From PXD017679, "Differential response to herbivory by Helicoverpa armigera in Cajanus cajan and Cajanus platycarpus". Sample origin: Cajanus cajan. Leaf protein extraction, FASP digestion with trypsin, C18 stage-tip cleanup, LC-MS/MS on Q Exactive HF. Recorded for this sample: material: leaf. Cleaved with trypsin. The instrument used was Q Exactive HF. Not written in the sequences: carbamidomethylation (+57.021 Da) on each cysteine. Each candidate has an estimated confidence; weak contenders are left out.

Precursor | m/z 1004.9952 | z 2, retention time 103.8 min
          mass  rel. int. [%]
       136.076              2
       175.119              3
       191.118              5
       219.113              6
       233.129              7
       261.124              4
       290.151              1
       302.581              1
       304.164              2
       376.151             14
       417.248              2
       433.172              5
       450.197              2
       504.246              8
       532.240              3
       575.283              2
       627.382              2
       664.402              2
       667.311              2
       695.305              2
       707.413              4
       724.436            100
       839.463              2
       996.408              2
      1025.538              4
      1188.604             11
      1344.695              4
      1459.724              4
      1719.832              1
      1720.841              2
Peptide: FAAPYDGVYWDPPLLER (very high)
PTMs: none
Chemical formula: C97H133N21O26
Calculated mass: 2007.9731 Da
Share of listed intensity explained: 91%
Backbone bonds with an ion: 12 of 16
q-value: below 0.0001
Organism: Cajanus cajan
Measured neutral mass: 2007.976 Da
Order not shown by the fragments: F1-A2, P4-Y5, G7-V8, P13-L14
Peak annotations:
175.119: y1
304.164: y2
417.248: y3
627.382: y5
724.436: y6
839.463: y7
1025.538: y8
1188.604: y9
1344.695: y11
1459.724: y12
1719.832: y14
219.113: b2
290.151: b3
707.413: y6-NH3
191.118: a2
233.129: internal-PY-CO
261.124: internal-PY
376.151: internal-PYD
433.172: internal-PYDG
532.240: internal-PYDGV
695.305: internal-PYDGVY
136.076: imm Y
1720.841: y14+i